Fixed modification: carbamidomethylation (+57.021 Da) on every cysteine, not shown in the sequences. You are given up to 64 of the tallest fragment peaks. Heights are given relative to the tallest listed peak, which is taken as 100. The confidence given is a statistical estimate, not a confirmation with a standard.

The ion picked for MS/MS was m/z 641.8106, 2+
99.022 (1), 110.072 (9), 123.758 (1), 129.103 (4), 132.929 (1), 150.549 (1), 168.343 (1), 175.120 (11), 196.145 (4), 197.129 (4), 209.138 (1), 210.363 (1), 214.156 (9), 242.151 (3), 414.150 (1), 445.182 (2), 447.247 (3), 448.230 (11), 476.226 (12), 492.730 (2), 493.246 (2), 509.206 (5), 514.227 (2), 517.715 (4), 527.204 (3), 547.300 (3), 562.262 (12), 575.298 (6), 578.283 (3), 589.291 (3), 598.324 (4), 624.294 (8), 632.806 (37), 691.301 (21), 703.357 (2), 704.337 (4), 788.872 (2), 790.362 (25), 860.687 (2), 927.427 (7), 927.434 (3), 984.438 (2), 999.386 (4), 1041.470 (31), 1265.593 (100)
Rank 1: QLGGHVEGSNER - 99%
Mods: none; Precursor error: +0.4 ppm; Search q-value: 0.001; Observed mass: 1281.607 Da; Specificity: one end was not made by the enzyme; Order not fixed by the main ion series: Q1-L2, G8-E11
Identified fragments: 632.806 precursor-H2O 2+; 1041.470 y10; 790.362 y7; 691.301 y6; 476.226 b5-NH3; 562.262 y5; 175.120 y1; 110.072 H immonium; 214.156 a2; 927.427 y8; 575.298 b6-NH3; 704.337 b7-NH3; 242.151 b2; 984.438 y9; 492.730 y9 2+; 703.357 b7-H2O; 493.246 b5

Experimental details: Sample: Enterobacter cloacae. Conditions of this sample: strain: ATCC 23355; material: cell lysate; extract: streptavidin enrichment of click-labelled proteins. The protease used was trypsin. The mass spectrometer was Q Exactive Plus. Processing: isotope clusters collapsed and converted to charge 1; other peaks left as measured.